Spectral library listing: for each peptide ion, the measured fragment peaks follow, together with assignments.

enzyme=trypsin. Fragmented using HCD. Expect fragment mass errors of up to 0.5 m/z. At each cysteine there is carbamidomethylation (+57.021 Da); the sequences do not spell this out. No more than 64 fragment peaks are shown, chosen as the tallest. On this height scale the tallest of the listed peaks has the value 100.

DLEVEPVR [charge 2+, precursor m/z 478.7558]
102.12 5
110.16 3
120.16 6
128.17 5
129.13 4
141.13 2
155.14 3
169.19 2
173.15 8
175.16 14 y1
179.10 3
183.15 9
185.13 3
186.16 6
187.16 7
197.18 3
199.29 4
201.22 100 a2
202.13 5
211.17 5 b2-H2O
214.12 4
215.21 6
226.22 2
227.18 2
229.14 33 b2
233.29 3
243.21 7
257.30 3
279.22 8
296.21 5
340.23 3 b3-H2O
354.32 11 y3-NH3
358.17 11 b3
371.31 35 y3
372.24 4 y3 isotope
396.40 2
404.19 6
425.29 2
429.22 3
438.39 4
446.94 44
447.79 5
449.02 2
460.43 4
468.43 7
470.47 2
482.35 4 y4-H2O
500.35 24 y4
501.41 3 y4 isotope
504.55 8
561.15 11
599.45 53 y5
600.42 9 y5 isotope
617.57 11
664.50 3
668.10 6
672.41 3
706.46 3
710.54 10 y6-H2O
711.49 6
715.63 4
728.50 55 y6
729.43 8 y6 isotope
743.54 7
Certainty: high

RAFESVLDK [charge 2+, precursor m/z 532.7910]
110.17 16
115.17 18
120.12 20 F immonium
129.20 55 a1
130.13 45
136.12 21
147.15 48 y1
157.13 27
159.12 34
171.27 23
175.11 18
183.15 18
185.23 25
187.17 23
188.18 78
197.23 15
200.17 19 a2
205.16 66
213.25 61
215.18 16
223.13 20
225.22 16
226.13 16
227.29 22
230.10 17
241.08 22
244.17 35
254.27 23
258.22 30
262.20 31 y2
272.15 18
273.04 15
276.27 36
317.34 18
325.28 16
341.27 43
346.17 20
348.38 18
363.51 15
375.24 16 b3 or y3
438.40 100
472.37 35
473.44 18
484.33 18
500.48 17
514.32 25
515.26 23
523.92 33 prec-H2O++
562.46 34
591.41 19 b5
644.49 16
662.44 21 a6
672.52 38
690.45 66 y6
693.48 31
694.42 21
695.48 38
775.59 17
789.52 16
803.57 38 b7
842.75 28
860.52 22
879.50 17
918.61 44 b8
Certainty: high

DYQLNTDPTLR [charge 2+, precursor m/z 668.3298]
120.17 34
121.12 22
129.22 39
175.18 18 y1
178.11 33
201.21 23
203.15 30
215.32 17
217.15 29
227.11 19
228.10 25
235.20 23
244.18 19
245.15 18
251.16 64 a2
262.13 18
269.25 22
279.18 35 b2
290.26 19
354.35 22
358.24 22
359.16 25
361.44 24
383.42 21
384.37 28
389.33 24 y3
399.43 26
403.21 19
407.19 53 b3
408.30 19 b3 isotope
410.26 21
426.29 21
427.32 28
428.57 19
430.88 19
441.57 19
457.30 24
473.23 23
486.41 100 y4
501.40 29
516.24 18
537.49 26
544.03 48
561.43 68
573.25 23
576.51 21
589.32 19
599.45 22
648.49 29
650.46 32
702.54 22 y6
749.30 18
756.56 21
776.56 18
784.50 25
788.54 22
816.52 83 y7
817.43 32 y7 isotope
863.45 19
929.70 61 y8
930.76 19 y8 isotope
939.70 29
951.62 30
1057.68 17 y9
Certainty: high